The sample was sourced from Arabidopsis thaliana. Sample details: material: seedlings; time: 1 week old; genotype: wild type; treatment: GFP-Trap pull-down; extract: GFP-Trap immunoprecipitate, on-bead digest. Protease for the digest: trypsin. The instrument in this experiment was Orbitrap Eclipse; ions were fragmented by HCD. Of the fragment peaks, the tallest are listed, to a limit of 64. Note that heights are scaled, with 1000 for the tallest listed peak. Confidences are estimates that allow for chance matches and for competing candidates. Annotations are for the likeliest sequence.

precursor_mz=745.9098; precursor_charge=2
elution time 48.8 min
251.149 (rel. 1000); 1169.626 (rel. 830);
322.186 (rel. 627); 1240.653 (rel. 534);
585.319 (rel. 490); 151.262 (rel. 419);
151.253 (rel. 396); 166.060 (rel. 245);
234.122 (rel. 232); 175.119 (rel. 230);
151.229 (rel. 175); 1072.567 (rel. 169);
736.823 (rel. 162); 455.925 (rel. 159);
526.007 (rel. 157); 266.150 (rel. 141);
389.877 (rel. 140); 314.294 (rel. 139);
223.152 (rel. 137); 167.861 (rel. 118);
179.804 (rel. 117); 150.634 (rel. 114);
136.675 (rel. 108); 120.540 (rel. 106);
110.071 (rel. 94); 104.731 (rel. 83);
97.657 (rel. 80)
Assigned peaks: 175.12 y1 | 1072.57 y9 | 1169.63 y10 | 585.32 y10^2 | 1240.65 y11 | 251.15 b2 | 322.19 b3 | 223.15 a2 | 266.15 int. APP | 110.07 H immonium
Proposed sequence: IHAPPETVWSVVR (0.90)
Molecular formula: C69H107N19O18 | Calculated mass: 1489.8041 Da | Precursor error: +0.6 ppm | Bonds covered: 4 of 12 | Stretches of unproven order: I1-H2, P5-V12